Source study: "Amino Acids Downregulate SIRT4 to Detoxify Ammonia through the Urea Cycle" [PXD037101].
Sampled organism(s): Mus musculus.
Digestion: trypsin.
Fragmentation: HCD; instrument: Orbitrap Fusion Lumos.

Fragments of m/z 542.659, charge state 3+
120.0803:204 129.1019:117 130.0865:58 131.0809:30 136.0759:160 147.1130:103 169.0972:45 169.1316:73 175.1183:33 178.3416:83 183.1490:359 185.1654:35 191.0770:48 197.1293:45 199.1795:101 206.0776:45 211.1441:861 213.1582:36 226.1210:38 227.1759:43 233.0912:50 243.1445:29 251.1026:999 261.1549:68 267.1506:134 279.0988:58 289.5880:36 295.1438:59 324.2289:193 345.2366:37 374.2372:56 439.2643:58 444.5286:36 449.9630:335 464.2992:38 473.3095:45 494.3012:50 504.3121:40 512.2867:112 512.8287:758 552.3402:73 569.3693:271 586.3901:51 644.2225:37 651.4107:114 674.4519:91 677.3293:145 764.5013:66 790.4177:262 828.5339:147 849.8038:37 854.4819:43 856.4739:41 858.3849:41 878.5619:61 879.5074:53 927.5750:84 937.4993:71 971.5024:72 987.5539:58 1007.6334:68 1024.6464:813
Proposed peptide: DYPLIPVGK[+57.0215]LVLNK, 0.75
Measured neutral mass: 1624.955 Da
Peak assignments:
251.1026	a2
211.1441	int(PL)
1024.6464	y9
512.8287	y9(2+)
183.1490	int(PL-28)
449.9630	y12(3+)
569.3693	y10(2+)
324.2289	int(PLI)
136.0759	imm(Y)
828.5339	y7
129.1019	y1-18
512.2867	b9-17(2+)
147.1130	y1
199.1795	int(LI-28)
674.4519	y12(2+)
169.1316	int(PV-28)
1007.6334	y9-17
261.1549	y2
130.0865	y1-17
439.2643	int(PVGK[+57.0215])
279.0988	b2
374.2372	y3
586.3901	y5
197.1293	int(PV)
473.3095	y4
227.1759	int(LI)
504.3121	y9-17(2+)
464.2992	y8(2+)
213.1582	int(LV)
185.1654	int(LV-28)
131.0809	y2(2+)
243.1445	y2-18